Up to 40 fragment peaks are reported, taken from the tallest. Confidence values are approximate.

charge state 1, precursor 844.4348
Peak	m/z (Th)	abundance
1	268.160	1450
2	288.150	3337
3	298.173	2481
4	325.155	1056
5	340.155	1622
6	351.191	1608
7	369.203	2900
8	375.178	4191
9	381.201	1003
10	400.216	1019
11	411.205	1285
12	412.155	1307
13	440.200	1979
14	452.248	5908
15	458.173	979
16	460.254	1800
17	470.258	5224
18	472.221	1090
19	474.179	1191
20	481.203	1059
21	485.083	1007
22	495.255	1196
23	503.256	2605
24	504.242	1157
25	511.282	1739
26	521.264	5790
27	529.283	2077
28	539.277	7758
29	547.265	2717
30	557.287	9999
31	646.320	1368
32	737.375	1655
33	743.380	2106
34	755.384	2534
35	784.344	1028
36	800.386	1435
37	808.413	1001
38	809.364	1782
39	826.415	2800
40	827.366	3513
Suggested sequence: TPVATSPTA (confident)
Chemical formula: C36H61N9O14 | Matched intensity: 61% | Measured neutral mass: 843.428 Da | Order not shown by the fragments: P7-T8
Assignments:
- y(3), 288.150
- y(4), 375.178
- y(6), 547.265
- y(7), 646.320
- y(8), 743.380
- b(3), 298.173
- b(4), 369.203
- b(5), 470.258
- b(6), 557.287
- b(8), 755.384
- b(4)-H2O, 351.191
- b(5)-H2O, 452.248
- b(6)-H2O, 539.277
- b(8)-H2O, 737.375
- a(6), 529.283
- prec-H2O, 826.415
- internal-PVA, 268.160

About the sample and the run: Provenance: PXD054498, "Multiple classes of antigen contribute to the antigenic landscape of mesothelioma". The sample material stems from Homo sapiens. Conditions of this sample: material: pleural effusion cells; clinical group: epithelioid malignant pleural mesothelioma; extract: HLA class I peptides (W6/32 immunoprecipitation). The spectra come from peptides that were not subjected to protease digestion. Tandem mass spectra were obtained on Bruker Daltonics timsTOF series.